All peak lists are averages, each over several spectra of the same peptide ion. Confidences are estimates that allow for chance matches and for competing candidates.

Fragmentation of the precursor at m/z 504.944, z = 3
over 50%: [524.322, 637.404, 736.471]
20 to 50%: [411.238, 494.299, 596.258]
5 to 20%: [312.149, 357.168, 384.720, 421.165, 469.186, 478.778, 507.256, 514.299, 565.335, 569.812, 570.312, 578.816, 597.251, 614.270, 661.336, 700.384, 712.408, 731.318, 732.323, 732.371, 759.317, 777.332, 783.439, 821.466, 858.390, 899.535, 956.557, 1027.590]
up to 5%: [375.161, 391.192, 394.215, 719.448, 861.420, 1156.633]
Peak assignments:
y3+ +HVR: 411.238
y4+ +L: 524.322
y5+ +L: 637.404
y6+ +V: 736.471
y7+ +Y: 899.535
y8+ +G: 956.557
y8++: 478.778
y9+ +A: 1027.590
y9++: 514.299
y10+ +E: 1156.633
y10++: 578.816
b3+ +QDI: 357.168
b6+ +EAG: 614.270
b7+ +Y: 777.332
y3-NH3+: 394.215
y6-NH3+: 719.448
y10-H2O++: 569.812
y10-NH3++: 570.312
b4-NH3+: 469.186
b6-H2O+: 596.258
b6-NH3+: 597.251
b7-H2O+: 759.317
b8-H2O+: 858.390
b12-NH3++: 661.336
int(AGYV): 391.192
int(EAGY): 421.165
Peptide candidates:
1. QDIEAGYVLLHVR, 0.99
Formula: C68H109N19O20

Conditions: This sample is of Zea mays origin. Fragmentation | CID.